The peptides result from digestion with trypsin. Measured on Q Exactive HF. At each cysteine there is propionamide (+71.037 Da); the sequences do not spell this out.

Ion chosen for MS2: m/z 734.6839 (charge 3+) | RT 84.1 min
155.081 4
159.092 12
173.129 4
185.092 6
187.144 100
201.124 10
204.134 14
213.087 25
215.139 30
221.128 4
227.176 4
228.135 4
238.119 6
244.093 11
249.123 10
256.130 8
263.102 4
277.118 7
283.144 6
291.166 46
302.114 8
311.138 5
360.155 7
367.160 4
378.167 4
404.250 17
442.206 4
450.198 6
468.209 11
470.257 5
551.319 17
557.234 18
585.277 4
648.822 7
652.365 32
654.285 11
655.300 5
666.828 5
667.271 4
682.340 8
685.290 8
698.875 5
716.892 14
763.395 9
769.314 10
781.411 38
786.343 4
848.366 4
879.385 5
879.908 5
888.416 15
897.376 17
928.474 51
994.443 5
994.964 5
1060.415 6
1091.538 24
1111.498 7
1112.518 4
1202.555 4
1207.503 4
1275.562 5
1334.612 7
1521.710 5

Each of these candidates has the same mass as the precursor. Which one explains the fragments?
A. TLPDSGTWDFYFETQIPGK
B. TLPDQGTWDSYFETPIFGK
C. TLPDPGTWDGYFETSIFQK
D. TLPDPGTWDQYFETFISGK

Chosen: D (TLPDPGTWDQYFETFISGK).

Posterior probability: 0.99
Interpreted peaks:
204.134  y2
291.166  y3
404.250  y4
551.319  y5
652.365  y6
781.411  y7
928.474  y8
1091.538  y9
1334.612  y11
888.416  y15²⁺
215.139  b2
682.340  b7
1111.498  b10
763.395  y7-H2O
879.908  y15-NH3²⁺
187.144  a2
155.081  int(PG)
173.129  int(IS-CO)
185.092  int(PD-CO)
201.124  int(IS)
213.087  int(PD)
221.128  int(TF-CO)
238.119  int(PGT-H2O)
244.093  int(DQ)
249.123  int(TF)
256.130  int(PGT)
277.118  int(FE)
283.144  int(YF-CO)
302.114  int(WD)
311.138  int(YF)
360.155  int(FET-H2O)
367.160  int(PDPG)
378.167  int(FET)
442.206  int(PGTW)
468.209  int(PDPGT)
557.234  int(PGTWD)
654.285  int(PDPGTW)
685.290  int(PGTWDQ)
159.092  immonium W